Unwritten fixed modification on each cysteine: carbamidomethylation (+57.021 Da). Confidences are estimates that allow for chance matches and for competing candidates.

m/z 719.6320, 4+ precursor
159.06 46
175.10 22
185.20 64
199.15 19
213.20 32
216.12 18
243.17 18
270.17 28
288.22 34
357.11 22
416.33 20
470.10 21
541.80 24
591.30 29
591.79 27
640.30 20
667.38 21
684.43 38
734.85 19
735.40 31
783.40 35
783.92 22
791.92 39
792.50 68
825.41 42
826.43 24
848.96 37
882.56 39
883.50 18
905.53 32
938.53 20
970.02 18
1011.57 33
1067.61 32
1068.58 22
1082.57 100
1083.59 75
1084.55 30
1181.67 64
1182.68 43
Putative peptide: VLGPDSAANLELINTWVAENTNHKIR
P(correct): 99%
Competing matches: none found
Modified residues: none
Elemental formula: C126H203N37O40
From protein: Plasma protease C1 inhibitor (Serping1, P97290)
Residues: 255-280
Species: Mus musculus
Observed mass: 2874.499 Da
Order taken from the database: V1-L2, P4-A7, A8-N9, T15-W16, N20-T21, N22-H23
Peak labels: 1082.57 y9; 1083.59 y9+i; 1181.67 y10; 185.20 a2; 159.06 imm(W); 1182.68 y10+i; 825.41 b9; 791.92 y13^2; 882.56 y7; 684.43 y17^3 or y11^2; 288.22 y2; 1011.57 y8; 213.20 b2; 1067.61 b11; 591.30 y10^2 or b12^2; 270.17 b3; 826.43 b9+i; 541.80 y9^2; 1068.58 b11+i; 175.10 y1; 667.38 y5; 640.30 b7; 938.53 b10; 416.33 y3; 734.85 y12^2; 883.50 y7+i

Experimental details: The sample was obtained from Mus musculus. Proteins were proteolysed with trypsin. MS2 resolution: low (0.5 m/z tolerance).